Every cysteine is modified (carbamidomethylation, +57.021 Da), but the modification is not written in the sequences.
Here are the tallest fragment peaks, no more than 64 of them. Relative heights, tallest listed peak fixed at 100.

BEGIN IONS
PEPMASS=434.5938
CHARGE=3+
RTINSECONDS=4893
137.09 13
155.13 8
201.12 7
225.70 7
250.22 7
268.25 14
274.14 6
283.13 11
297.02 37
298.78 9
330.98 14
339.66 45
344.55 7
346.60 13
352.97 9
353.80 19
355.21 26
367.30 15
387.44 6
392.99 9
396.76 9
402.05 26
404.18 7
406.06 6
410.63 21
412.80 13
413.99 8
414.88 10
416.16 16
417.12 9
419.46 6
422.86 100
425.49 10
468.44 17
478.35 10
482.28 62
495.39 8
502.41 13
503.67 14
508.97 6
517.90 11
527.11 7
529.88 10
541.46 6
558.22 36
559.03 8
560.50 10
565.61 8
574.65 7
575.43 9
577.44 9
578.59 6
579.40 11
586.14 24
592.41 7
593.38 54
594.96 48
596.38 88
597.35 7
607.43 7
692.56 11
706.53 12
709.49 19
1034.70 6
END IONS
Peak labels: y(1)-H2O 137.09 | y(1) 155.13 | y(2) 268.25 | b(5)^2+ 297.02 | y(5)^2+ 298.78 | b(6)^2+ 353.80 | y(6)^2+ 355.21 | y(3) 367.30 | b(7)^2+ 410.63 | y(7)^2+ 412.80 | b(8)^2+ 468.44 | b(4) 478.35 | y(4) 482.28 | b(9)-H2O^2+ 508.97 | b(9)^2+ or y(9)-H2O^2+ 517.90 | y(9)^2+ 527.11 | b(10)^2+ 574.65 | y(5)-NH3 579.40 | b(5) 593.38 | y(10)^2+ 594.96 | y(5) 596.38 | y(5) isotope 597.35 | b(6) 706.53 | y(6) 709.49
Top hit: LK[Label:13C(6)15N(2)]EVDLNDVLK[Label:13C(6)15N(2)], probability 99%
Modifications: a heavy SILAC label on K2 and a heavy SILAC label on K11 | Matched intensity: 50% | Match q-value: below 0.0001 | Taxon: Staphylococcus aureus | Order not fixed by the main ion series: E3-V4

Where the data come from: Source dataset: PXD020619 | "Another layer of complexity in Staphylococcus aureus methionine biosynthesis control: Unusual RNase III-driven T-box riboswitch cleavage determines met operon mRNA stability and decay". The biological material was derived from Staphylococcus aureus subsp. aureus str. Newman. The digest was prepared with trypsin. The peptide ions were fragmented by CID. Fragment m/z values are accurate only to about 0.5.